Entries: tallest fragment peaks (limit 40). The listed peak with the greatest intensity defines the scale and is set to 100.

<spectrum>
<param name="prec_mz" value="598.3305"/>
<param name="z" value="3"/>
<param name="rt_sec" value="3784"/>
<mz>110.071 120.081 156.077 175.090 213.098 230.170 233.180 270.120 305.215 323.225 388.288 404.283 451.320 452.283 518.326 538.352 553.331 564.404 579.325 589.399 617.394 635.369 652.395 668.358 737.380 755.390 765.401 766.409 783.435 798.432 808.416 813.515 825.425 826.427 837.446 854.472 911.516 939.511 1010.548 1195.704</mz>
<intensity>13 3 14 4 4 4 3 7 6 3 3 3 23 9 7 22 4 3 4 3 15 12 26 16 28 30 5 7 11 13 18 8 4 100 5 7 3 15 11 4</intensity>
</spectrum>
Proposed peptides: {"(+304.21)-FTDSAIAMNSK(+304.21)": "99%"}
Modified residues: a TMTpro tag on the N-terminus and a TMTpro tag on K11
Chemical formula: C66[13C]14H131N15[15N]4O24S
Measured neutral mass: 1791.970 Da
Fragment ions:
imm(F): 120.081
whole tag: 305.215
y1: 451.320
b1: 452.283
y2: 538.352
b2: 553.331
y3-17: 635.369
y3: 652.395
b3: 668.358
b4-18: 737.380
b4: 755.390
y4-17: 766.409
y4: 783.435
a5: 798.432
b5-18: 808.416
b5: 826.427
y5-17: 837.446
y5: 854.472
a6: 911.516
b6: 939.511
b7: 1010.548

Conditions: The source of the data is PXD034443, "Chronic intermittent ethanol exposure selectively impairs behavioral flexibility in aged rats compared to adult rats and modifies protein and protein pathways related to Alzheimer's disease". The sample comes from Rattus norvegicus. The sample: material: hippocampus; time: aged (70 weeks old at start); tmt mix: ethanol gavage and water gavage rats; fraction: 9. Enzyme used for proteolysis: trypsin. Acquisition was done on Q Exactive HF.